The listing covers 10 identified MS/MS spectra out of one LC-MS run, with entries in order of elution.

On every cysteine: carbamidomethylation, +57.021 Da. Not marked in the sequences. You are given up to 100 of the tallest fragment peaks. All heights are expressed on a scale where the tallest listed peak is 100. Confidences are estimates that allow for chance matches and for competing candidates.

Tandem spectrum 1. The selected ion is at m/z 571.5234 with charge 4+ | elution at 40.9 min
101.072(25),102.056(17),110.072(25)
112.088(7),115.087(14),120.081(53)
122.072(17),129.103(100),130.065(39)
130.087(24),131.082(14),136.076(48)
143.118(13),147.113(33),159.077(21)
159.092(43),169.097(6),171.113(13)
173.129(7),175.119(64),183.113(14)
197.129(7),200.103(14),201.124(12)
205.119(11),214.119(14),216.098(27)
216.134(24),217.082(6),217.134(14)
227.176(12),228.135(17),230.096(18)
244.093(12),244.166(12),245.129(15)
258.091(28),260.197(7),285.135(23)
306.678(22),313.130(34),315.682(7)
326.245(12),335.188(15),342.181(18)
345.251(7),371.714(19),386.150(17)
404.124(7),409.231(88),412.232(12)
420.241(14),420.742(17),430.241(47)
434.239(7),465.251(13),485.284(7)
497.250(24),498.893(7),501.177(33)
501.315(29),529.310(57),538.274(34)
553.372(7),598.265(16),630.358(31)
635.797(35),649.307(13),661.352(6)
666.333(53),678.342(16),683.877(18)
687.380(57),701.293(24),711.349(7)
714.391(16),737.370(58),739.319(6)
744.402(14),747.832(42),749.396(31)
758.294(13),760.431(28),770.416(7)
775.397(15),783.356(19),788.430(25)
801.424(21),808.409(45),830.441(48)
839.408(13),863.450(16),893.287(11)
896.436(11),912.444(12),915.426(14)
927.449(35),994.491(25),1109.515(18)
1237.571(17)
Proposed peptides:
* RATTVTGTPCQDWAAQEPHR isolated at M+1: 0.90
Calculated monoisotopic mass: 2281.0658 Da
Ions assigned: [(409.231, "y3+"), (175.119, "y1+"), (737.370, "y6+"), (687.380, "b7+"), (529.310, "b5+"), (666.333, "y5+"), (430.241, "b4+"), (808.409, "y7+"), (159.092, "immonium W"), (747.832, "y12++"), (635.797, "b12-H2O++"), (538.274, "y4+"), (501.177, "int PCQD"), (630.358, "b6+"), (501.315, "a5+"), (760.431, "a8+"), (994.491, "y8+"), (788.430, "b8+"), (110.072, "immonium H"), (101.072, "immonium Q"), (306.678, "b6-H2O++"), (1109.515, "y9+"), (1237.571, "y10+"), (102.056, "immonium E"), (386.150, "int PCQ"), (335.188, "b7-H2O++"), (758.294, "int PCQDWA"), (649.307, "y5-NH3+"), (412.232, "b4-H2O+"), (205.119, "y3++"), (112.088, "immonium R-NH3"), (315.682, "b6++"), (434.239, "b9-H2O++"), (404.124, "int CQD"), (770.416, "b8-H2O+"), (498.893, "y12+++"), (739.319, "y12-NH3++")]

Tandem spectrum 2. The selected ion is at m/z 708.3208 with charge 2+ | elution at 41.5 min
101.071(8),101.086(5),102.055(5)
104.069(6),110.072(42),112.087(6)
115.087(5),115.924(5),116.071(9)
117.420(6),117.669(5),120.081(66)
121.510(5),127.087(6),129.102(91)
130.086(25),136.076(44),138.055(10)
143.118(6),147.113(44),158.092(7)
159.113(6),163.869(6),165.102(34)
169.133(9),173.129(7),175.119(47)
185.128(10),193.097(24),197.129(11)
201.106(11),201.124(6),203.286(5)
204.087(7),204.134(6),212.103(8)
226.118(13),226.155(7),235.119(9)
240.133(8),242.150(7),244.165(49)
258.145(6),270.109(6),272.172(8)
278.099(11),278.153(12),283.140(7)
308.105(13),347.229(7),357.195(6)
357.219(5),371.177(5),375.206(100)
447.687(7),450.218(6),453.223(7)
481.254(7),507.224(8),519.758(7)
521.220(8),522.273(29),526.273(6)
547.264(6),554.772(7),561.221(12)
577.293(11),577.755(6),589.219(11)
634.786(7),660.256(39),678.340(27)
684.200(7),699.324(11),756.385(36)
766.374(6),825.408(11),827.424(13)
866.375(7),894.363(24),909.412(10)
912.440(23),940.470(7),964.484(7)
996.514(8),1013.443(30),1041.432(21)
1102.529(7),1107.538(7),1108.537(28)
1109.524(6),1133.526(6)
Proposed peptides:
* FCSGHAPHFPMK: 0.99
Calculated monoisotopic mass: 1414.6274 Da
Ions assigned: [(375.206, "y3+"), (129.102, "y1-H2O+"), (120.081, "immonium F"), (147.113, "y1+"), (110.072, "immonium H"), (660.256, "b6+"), (756.385, "y6+"), (1013.443, "a9+"), (522.273, "y4+"), (1108.537, "y10+"), (130.086, "y1-NH3+"), (894.363, "b8+"), (1041.432, "b9+"), (308.105, "b2+"), (827.424, "y7+"), (561.221, "a5+"), (278.153, "y2+"), (589.219, "b5+"), (235.119, "int PH"), (521.220, "b9++"), (866.375, "a8+"), (453.223, "int APHF"), (554.772, "y10++"), (964.484, "y8+"), (634.786, "y11++"), (447.687, "b8++"), (357.195, "y3-H2O+")]

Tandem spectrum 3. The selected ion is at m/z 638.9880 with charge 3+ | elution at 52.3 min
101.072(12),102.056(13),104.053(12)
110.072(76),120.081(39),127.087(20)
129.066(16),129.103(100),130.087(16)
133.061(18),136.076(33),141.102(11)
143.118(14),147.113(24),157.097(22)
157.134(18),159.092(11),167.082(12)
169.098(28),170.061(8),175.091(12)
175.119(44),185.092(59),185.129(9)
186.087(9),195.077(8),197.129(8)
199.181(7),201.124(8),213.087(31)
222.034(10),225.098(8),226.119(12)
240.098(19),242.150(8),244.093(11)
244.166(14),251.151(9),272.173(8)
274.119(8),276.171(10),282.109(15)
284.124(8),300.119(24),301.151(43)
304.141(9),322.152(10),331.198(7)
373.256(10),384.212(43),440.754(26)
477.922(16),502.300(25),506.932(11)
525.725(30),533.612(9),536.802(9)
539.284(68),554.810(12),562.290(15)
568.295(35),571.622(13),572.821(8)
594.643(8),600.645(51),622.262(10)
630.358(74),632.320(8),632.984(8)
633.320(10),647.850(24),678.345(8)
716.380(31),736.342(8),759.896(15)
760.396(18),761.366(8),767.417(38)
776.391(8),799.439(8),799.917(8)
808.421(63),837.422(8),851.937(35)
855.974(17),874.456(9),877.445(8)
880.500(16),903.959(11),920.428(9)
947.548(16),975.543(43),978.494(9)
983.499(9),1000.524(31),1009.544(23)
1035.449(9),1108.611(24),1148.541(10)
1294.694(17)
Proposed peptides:
* DPSPSHWVEIHQEVVR: 0.99
Calculated monoisotopic mass: 1913.9384 Da
Ions assigned: [(110.072, "immonium H"), (630.358, "y5+"), (539.284, "y13+++"), (808.421, "y13++"), (185.092, "a2+"), (600.645, "y15+++"), (175.119, "y1+"), (384.212, "y6++"), (767.417, "y6+"), (568.295, "y14+++"), (851.937, "y14++"), (213.087, "b2+"), (716.380, "y11++"), (440.754, "y7++"), (502.300, "y4+"), (647.850, "y10++"), (1108.611, "y9+"), (300.119, "b3+"), (1009.544, "y8+"), (760.396, "y12++ isotope"), (1294.694, "y10+"), (880.500, "y7+"), (282.109, "b3-H2O+"), (759.896, "y12++"), (102.056, "immonium E"), (101.072, "immonium Q"), (554.810, "y9++"), (159.092, "immonium W"), (633.320, "p-H2O+++ isotope"), (1148.541, "b10+"), (322.152, "int PSH"), (373.256, "y3+"), (304.141, "int PSH-H2O"), (1035.449, "b9+"), (736.342, "int PSHWVE"), (195.077, "b2-H2O+"), (632.984, "p-H2O+++")]

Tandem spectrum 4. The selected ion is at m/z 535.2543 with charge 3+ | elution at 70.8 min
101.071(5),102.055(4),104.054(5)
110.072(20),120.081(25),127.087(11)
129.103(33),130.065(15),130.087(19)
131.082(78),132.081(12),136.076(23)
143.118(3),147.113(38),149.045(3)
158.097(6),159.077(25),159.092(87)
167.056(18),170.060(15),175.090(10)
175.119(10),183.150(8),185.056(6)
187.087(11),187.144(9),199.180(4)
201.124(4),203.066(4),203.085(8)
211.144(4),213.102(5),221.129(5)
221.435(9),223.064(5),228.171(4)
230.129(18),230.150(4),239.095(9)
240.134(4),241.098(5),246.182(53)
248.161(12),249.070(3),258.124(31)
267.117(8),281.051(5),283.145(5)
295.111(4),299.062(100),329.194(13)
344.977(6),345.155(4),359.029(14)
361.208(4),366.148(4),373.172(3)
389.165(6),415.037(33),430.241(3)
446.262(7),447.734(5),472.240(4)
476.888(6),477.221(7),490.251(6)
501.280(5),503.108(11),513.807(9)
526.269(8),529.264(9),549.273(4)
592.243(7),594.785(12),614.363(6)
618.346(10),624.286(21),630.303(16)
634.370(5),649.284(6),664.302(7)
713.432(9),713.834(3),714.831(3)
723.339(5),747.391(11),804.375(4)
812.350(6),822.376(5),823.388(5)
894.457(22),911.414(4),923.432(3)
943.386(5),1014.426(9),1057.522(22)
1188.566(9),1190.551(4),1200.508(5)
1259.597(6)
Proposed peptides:
* SAWAMYFEKEDVK: 0.99
Calculated monoisotopic mass: 1602.7388 Da
Ions assigned: [(159.092, "immonium W"), (131.082, "a2+"), (246.182, "y2+"), (147.113, "y1+"), (129.103, "y1-H2O+"), (258.124, "int AW"), (120.081, "immonium F"), (159.077, "b2+"), (136.076, "immonium Y"), (1057.522, "y8+"), (894.457, "y7+"), (130.087, "y1-NH3+"), (230.129, "int AW-CO"), (630.303, "y10++"), (594.785, "y9++"), (747.391, "y6+"), (175.090, "int AM-CO"), (618.346, "y5+"), (529.264, "y8++"), (1188.566, "y9+"), (267.117, "int MY-CO"), (203.085, "int AM"), (490.251, "y4+"), (1259.597, "y10+"), (389.165, "int WAM"), (104.054, "immonium M"), (723.339, "y11++"), (447.734, "y7++"), (228.171, "y2-H2O+"), (345.155, "b3+"), (366.148, "int AMY"), (361.208, "y3+"), (102.055, "immonium E"), (295.111, "int MY"), (472.240, "y4-H2O+"), (714.831, "y11-NH3++"), (373.172, "int KED")]

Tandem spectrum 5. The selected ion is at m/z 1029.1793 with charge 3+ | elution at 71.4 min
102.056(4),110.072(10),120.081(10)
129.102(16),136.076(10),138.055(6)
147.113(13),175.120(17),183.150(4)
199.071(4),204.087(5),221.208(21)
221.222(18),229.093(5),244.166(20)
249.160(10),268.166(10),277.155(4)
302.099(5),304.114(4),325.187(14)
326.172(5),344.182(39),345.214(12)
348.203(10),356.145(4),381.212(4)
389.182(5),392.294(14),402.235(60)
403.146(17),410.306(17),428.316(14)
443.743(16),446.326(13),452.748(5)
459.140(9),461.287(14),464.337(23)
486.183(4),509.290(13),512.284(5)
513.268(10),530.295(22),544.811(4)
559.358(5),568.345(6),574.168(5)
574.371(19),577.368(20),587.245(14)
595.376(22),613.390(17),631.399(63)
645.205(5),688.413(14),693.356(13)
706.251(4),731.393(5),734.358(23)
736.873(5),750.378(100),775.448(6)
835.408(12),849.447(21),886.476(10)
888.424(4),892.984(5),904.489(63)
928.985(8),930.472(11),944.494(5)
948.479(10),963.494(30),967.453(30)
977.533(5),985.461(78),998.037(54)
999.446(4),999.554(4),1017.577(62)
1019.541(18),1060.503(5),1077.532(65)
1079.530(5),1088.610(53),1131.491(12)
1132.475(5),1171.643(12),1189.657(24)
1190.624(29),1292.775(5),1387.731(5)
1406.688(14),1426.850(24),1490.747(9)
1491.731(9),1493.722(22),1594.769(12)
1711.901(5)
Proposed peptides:
* (ac)-HGIILNSEIATNGETSDTLNNVGYQGPTK: 0.99
Calculated monoisotopic mass: 3084.5000 Da
Ions assigned: [(750.378, "y7+"), (1077.532, "y10+"), (402.235, "y4+"), (963.494, "y9+"), (1190.624, "y11+"), (1493.722, "y14+"), (530.295, "y5+"), (849.447, "y8+"), (129.102, "y1-H2O+"), (1406.688, "y13+"), (693.356, "y6+"), (147.113, "y1+"), (1594.769, "y15+"), (345.214, "y3+"), (513.268, "y5-NH3+"), (110.072, "immonium H"), (136.076, "immonium Y"), (1491.731, "b14+"), (1060.503, "y10-NH3+"), (512.284, "y5-H2O+"), (102.056, "immonium E"), (304.114, "int TSD")]

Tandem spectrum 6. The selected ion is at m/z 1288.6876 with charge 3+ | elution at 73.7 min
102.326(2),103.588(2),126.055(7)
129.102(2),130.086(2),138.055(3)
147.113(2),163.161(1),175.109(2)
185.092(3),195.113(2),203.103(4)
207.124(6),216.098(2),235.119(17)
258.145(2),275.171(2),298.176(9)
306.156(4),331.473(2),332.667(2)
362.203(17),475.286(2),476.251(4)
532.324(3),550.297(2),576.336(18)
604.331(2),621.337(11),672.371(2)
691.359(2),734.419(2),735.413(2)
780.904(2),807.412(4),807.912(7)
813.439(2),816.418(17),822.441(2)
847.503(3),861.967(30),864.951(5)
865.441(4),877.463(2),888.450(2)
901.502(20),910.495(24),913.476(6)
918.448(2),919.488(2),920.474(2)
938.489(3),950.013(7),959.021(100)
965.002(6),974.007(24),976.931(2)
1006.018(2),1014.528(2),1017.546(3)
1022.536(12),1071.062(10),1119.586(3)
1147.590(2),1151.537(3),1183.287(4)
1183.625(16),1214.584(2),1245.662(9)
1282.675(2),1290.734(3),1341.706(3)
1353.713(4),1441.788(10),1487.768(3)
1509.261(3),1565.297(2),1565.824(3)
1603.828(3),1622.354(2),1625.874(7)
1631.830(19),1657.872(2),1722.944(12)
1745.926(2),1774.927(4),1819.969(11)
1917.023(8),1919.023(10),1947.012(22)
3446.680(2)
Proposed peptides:
* TTIPHALLTWRPNSGETAPPPPSPVSEKPLDTISQK isolated at M+1: 0.90
Calculated monoisotopic mass: 3862.0265 Da
Ions assigned: [(959.021, "y18++"), (861.967, "y16++"), (974.007, "b18++"), (910.495, "y17++"), (1947.012, "b18+"), (901.502, "y8+"), (576.336, "y5+"), (235.119, "int PH"), (362.203, "y3+"), (1183.625, "y33+++ isotope"), (1722.944, "y16+"), (1022.536, "b19++"), (1819.969, "y17+"), (621.337, "b6+"), (1919.023, "a18+"), (1071.062, "b20++"), (1441.788, "y13+"), (298.176, "b3-H2O+"), (1245.662, "y11+"), (1917.023, "y18+"), (950.013, "y18-H2O++"), (1625.874, "y15+"), (965.002, "b18-H2O++"), (207.124, "int PH-CO"), (1183.287, "y33+++"), (476.251, "int PPPPS"), (1774.927, "b16+"), (203.103, "b2+"), (306.156, "int PHA"), (185.092, "b2-H2O+"), (938.489, "b17++"), (532.324, "int PHALL"), (847.503, "b8+"), (1290.734, "b11+"), (1119.586, "b21++"), (1565.297, "y29++"), (691.359, "y6+"), (550.297, "b5+"), (195.113, "int PP"), (813.439, "y15++"), (475.286, "y4+"), (1282.675, "p-NH3+++"), (216.098, "int SQ"), (147.113, "y1+"), (130.086, "y1-NH3+"), (734.419, "b7+"), (129.102, "y1-H2O+"), (258.145, "y2-NH3+"), (275.171, "y2+"), (175.109, "a2+")]

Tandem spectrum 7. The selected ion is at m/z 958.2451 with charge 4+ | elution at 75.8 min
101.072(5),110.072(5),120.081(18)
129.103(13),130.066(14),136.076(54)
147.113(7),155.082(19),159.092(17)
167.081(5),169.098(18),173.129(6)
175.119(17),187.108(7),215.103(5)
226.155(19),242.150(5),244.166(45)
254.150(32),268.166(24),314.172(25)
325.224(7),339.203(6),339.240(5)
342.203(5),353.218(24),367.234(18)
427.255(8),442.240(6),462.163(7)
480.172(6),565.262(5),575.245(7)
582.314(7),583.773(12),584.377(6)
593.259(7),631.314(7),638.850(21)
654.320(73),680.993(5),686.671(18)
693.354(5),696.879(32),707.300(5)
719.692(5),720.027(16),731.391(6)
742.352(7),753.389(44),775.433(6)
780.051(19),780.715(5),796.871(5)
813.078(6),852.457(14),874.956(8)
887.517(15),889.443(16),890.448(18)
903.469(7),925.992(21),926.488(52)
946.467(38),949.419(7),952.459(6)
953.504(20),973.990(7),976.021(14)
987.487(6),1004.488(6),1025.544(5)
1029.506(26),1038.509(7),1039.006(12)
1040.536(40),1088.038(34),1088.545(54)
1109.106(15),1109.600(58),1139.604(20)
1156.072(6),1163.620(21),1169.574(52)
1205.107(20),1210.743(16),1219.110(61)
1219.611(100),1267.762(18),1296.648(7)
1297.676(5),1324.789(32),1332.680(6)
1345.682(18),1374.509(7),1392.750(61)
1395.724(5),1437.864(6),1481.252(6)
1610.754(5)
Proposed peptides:
* IRRPHDYQPLPGMSENPSVYVPGVVSTVVPDSAHK isolated at M+1: 0.90
Calculated monoisotopic mass: 3827.9417 Da
Ions assigned: [(1219.611, "y24-H2O++"), (654.320, "y6+"), (1392.750, "y14+"), (1219.110, "b21++"), (1088.545, "b19++ isotope"), (136.076, "immonium Y"), (1169.574, "b20++"), (753.389, "y7+"), (1040.536, "y10+"), (946.467, "b16++"), (1088.038, "b19++"), (696.879, "y14++"), (254.150, "int VPG"), (1029.506, "b18-H2O++"), (268.166, "int LPG"), (353.218, "int VPGV"), (638.850, "b10++"), (1139.604, "y11+"), (953.504, "y9+"), (780.051, "b20+++"), (155.082, "int PG"), (1345.682, "b24++"), (169.098, "int SV-H2O"), (175.119, "b4+++"), (889.443, "b15++"), (852.457, "y8+"), (129.103, "y1-H2O+"), (1039.006, "b18++ isotope"), (631.314, "b16+++"), (462.163, "int MSEN"), (187.108, "int SV"), (1038.509, "b18++"), (147.113, "y1+"), (339.203, "int QPL"), (775.433, "b6+"), (813.078, "b21+++"), (442.240, "y4+"), (110.072, "immonium H"), (101.072, "immonium Q")]

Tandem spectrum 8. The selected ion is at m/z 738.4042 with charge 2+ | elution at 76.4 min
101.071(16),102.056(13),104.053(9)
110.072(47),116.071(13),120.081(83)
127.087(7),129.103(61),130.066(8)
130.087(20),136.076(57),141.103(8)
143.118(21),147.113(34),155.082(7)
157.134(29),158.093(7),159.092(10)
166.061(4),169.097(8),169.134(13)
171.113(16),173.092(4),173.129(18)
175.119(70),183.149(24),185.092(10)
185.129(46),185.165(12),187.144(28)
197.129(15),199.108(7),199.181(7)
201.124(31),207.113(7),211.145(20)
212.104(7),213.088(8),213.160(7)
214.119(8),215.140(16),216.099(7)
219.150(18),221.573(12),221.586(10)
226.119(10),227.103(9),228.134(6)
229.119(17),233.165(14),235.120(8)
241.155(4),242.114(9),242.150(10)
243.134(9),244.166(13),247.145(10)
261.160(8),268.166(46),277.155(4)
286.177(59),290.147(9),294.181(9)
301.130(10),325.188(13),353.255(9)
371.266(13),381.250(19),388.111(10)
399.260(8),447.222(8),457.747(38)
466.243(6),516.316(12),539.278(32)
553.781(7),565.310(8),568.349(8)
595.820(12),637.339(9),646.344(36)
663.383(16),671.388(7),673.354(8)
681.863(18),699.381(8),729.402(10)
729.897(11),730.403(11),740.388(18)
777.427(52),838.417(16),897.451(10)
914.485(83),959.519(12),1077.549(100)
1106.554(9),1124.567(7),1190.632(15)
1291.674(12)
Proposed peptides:
* LATIYHNFLLDR: 0.99
Calculated monoisotopic mass: 1474.7932 Da
Ions assigned: [(1077.549, "y8+"), (914.485, "y7+"), (120.081, "immonium F"), (175.119, "y1+"), (286.177, "b3+"), (136.076, "immonium Y"), (777.427, "y6+"), (110.072, "immonium H"), (268.166, "b3-H2O+"), (185.129, "b2+"), (457.747, "y7++"), (646.344, "y10++"), (539.278, "y8++"), (201.124, "int LD-CO"), (157.134, "a2+"), (187.144, "int TI-CO"), (381.250, "b4-H2O+"), (681.863, "y11++"), (229.119, "int LD"), (663.383, "y5+"), (215.140, "int TI"), (197.129, "int TI-H2O"), (1190.632, "y9+"), (233.165, "int FL-CO"), (371.266, "a4+"), (1291.674, "y10+"), (595.820, "y9++"), (516.316, "y4+"), (730.403, "p-NH3++ isotope"), (729.897, "p-NH3++"), (897.451, "y7-NH3+"), (301.130, "int YH"), (729.402, "p-H2O++"), (637.339, "y10-H2O++"), (290.147, "y2+"), (399.260, "b4+"), (673.354, "y11-NH3++"), (261.160, "int FL"), (699.381, "b6+"), (155.082, "int AT-H2O"), (671.388, "a6+"), (158.093, "y1-NH3+"), (277.155, "int IY"), (173.092, "int AT")]

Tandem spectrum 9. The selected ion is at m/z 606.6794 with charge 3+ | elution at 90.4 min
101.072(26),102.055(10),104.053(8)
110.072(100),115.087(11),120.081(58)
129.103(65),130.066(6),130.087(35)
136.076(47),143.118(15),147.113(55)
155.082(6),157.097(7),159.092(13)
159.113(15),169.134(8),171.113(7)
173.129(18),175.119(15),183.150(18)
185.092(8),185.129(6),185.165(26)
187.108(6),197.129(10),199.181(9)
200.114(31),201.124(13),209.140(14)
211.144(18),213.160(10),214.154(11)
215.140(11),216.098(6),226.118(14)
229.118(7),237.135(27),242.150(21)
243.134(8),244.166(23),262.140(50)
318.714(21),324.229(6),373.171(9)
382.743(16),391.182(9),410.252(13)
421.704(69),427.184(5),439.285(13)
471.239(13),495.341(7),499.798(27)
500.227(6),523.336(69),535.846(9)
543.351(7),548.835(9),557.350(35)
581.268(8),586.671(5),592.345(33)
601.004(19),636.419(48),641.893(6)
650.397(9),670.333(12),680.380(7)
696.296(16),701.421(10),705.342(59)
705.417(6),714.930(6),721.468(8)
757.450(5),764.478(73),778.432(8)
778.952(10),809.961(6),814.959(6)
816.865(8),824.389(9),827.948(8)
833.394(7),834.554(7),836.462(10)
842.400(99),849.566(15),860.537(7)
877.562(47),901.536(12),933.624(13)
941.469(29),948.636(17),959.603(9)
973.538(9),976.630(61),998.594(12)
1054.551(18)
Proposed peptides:
* (carb)-RPLILQLVHVSQEDK: 0.99
Calculated monoisotopic mass: 1817.0159 Da
Ions assigned: [(110.072, "immonium H"), (842.400, "y7+"), (764.478, "b6+"), (523.336, "b4+"), (421.704, "y7++"), (129.103, "y1-H2O+"), (976.630, "b8+"), (705.342, "y6+"), (147.113, "y1+"), (262.140, "y2+"), (636.419, "b5+"), (877.562, "b7+"), (130.087, "y1-NH3+"), (557.350, "b9++"), (200.114, "b1+"), (941.469, "y8+"), (237.135, "int VH"), (101.072, "immonium Q"), (185.165, "int LV-CO"), (318.714, "b5++"), (242.150, "int LQ"), (601.004, "p-NH3+++"), (183.150, "int PL-CO"), (1054.551, "y9+"), (211.144, "int PL"), (948.636, "a8+"), (382.743, "b6++"), (849.566, "a7+"), (159.113, "int VS-CO"), (209.140, "int VH-CO"), (471.239, "y8++"), (410.252, "b3+"), (439.285, "b7++"), (214.154, "int LQ-CO"), (778.952, "b13++"), (213.160, "int LV"), (102.055, "immonium E"), (836.462, "b14++"), (959.603, "b8-NH3+"), (373.171, "y3-H2O+"), (548.835, "b9-NH3++"), (391.182, "y3+"), (824.389, "y7-H2O+"), (650.397, "b11++"), (827.948, "b14-NH3++"), (495.341, "a4+"), (860.537, "b7-NH3+"), (705.417, "b12-H2O++"), (216.098, "int SQ"), (809.961, "y14++"), (187.108, "int VS"), (324.229, "int PLI")]

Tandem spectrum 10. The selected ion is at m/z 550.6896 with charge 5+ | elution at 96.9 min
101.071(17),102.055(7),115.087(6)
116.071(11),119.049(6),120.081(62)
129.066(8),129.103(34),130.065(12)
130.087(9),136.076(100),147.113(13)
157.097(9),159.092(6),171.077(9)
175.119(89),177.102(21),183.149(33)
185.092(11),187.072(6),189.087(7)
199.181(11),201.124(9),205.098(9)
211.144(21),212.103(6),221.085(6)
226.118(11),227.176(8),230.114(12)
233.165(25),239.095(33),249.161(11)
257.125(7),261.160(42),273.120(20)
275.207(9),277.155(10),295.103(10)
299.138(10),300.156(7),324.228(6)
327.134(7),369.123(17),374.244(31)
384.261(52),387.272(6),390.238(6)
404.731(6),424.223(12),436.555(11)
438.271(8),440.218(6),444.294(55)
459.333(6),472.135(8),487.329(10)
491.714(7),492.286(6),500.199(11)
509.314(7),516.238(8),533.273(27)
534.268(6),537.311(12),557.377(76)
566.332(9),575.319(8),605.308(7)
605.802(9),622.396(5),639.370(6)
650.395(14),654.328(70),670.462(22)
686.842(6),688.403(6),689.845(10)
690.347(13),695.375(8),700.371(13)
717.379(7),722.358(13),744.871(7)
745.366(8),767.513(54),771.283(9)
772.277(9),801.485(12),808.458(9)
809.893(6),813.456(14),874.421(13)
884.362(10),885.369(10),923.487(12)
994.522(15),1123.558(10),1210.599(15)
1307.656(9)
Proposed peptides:
* LFLIYYISTQQAPSEADLEQYKK isolated at M+1: 0.90
Calculated monoisotopic mass: 2747.4058 Da
Ions assigned: [(136.076, "immonium Y"), (654.328, "y11++"), (120.081, "immonium F"), (261.160, "b2+"), (129.103, "y1-H2O+"), (374.244, "b3+"), (233.165, "a2+"), (101.071, "immonium Q"), (994.522, "y8+"), (1210.599, "y10+"), (650.395, "b5+"), (813.456, "b6+"), (690.347, "y12++ isotope"), (147.113, "y1+"), (537.311, "int FLIY"), (923.487, "y7+"), (436.555, "y11+++"), (500.199, "int PSEAD"), (689.845, "y12++"), (1123.558, "y9+"), (487.329, "b4+"), (808.458, "y6+"), (130.087, "y1-NH3+"), (1307.656, "y11+"), (275.207, "y2+"), (566.332, "y4+"), (605.802, "y10++"), (695.375, "y5+"), (438.271, "y3+"), (745.366, "y13-NH3++"), (102.055, "immonium E"), (300.156, "int ADL"), (744.871, "y13-H2O++"), (440.218, "int IYY"), (390.238, "int LIY"), (404.731, "y6++"), (459.333, "a4+"), (622.396, "a5+")]

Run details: The sample analysed here came from Homo sapiens. Experimental condition: material: bladder tissue; method: LC-MS/MS, Q Exactive HF. Peptides were produced with trypsin as the protease. Method used for fragmentation: HCD.